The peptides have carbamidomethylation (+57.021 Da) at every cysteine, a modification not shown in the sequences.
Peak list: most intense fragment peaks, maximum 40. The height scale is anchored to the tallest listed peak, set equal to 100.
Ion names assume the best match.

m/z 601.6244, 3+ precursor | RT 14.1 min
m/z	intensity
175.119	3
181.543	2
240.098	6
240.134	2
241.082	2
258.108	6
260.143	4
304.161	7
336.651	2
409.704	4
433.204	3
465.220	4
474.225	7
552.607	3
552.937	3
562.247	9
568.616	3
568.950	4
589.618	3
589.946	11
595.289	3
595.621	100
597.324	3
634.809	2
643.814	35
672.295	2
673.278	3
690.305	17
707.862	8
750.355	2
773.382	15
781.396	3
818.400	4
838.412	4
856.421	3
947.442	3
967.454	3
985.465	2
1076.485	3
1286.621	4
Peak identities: 175.119 = y1 | 240.098 = b2-H2O | 241.082 = b2-NH3 | 258.108 = b2 | 260.143 = int MK | 304.161 = y2 | 336.651 = y5-H2O++ | 409.704 = y6++ | 433.204 = y3 | 465.220 = y7-H2O++ | 474.225 = y7++ | 562.247 = y4 | 595.289 = y9++ | 595.621 = parent-H2O+++ | 597.324 = int PLEEK | 634.809 = y10-H2O++ | 643.814 = y10++ | 672.295 = y5-H2O | 673.278 = y5-NH3 | 690.305 = y5 | 707.862 = y11++ | 750.355 = b12++ | 773.382 = y12++ | 818.400 = y6 | 838.412 = b7-H2O | 856.421 = b7 | 947.442 = y7 | 967.454 = b8-H2O | 985.465 = b8 | 1076.485 = y8 | 1286.621 = y10
Proposed sequence: EQMKPLEEKQEEER
How sure: 99%
Elemental formula: C74H123N21O29S
Calculated monoisotopic mass: 1801.8516 Da
Precursor mass error: -0.1 ppm
Explained intensity: 89%
Bonds covered: 12 of 13
Taxon: Homo sapiens
Precursor neutral mass: 1801.851 Da
Termini: one end was not made by the enzyme

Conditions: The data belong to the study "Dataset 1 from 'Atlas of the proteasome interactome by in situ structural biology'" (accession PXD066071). Organism: Homo sapiens. Experimental condition: treatment: in situ SDA crosslinking with UV; fraction: SEC fraction 10. The protease used was trypsin. Which instrument? Orbitrap Eclipse.